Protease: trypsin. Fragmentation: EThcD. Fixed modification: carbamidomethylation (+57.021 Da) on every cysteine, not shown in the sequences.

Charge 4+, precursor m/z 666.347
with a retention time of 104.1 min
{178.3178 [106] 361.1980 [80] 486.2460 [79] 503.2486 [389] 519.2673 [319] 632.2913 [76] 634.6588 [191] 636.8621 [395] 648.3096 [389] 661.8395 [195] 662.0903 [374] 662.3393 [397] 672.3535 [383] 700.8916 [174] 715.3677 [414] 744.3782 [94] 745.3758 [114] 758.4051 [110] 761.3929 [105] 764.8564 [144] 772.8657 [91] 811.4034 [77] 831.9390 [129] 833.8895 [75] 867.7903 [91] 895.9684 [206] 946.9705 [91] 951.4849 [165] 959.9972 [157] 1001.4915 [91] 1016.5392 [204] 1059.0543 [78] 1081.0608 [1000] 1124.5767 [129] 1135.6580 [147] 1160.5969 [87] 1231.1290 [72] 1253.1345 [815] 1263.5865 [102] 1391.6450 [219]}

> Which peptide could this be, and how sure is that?
LTAQVNQIIHHQDFQQLESAWR
How sure: good
Not ruled out: none close

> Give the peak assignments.
- y2, 361.1980
- z4, 503.2486
- y4, 519.2673
- z5, 632.2913
- b16 3+, 634.6588
- c11 2+, 636.8621
- y5, 648.3096
- p-H2O 4+, 661.8395
- p-NH3 4+, 662.0903
- p-NH3 4+ M+1, 662.3393
- b17 3+, 672.3535
- c12 2+, 700.8916
- b18 3+, 715.3677
- b19 3+, 744.3782
- z6, 745.3758
- c13 2+, 758.4051
- y6, 761.3929
- z12 2+, 764.8564
- y12 2+, 772.8657
- z20 3+, 811.4034
- c14 2+, 831.9390
- c15 2+, 895.9684
- b16 2+, 951.4849
- c16 2+, 959.9972
- z8, 1001.4915
- c17 2+, 1016.5392
- c18 2+, 1081.0608
- c19 2+, 1124.5767
- c10, 1135.6580
- c21 2+, 1253.1345
- z10, 1263.5865
- z11, 1391.6450

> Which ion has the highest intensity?
m/z 1081.0608 = c18 2+; the first 18 residues (LTAQVNQIIHHQDFQQLE), charge 2+.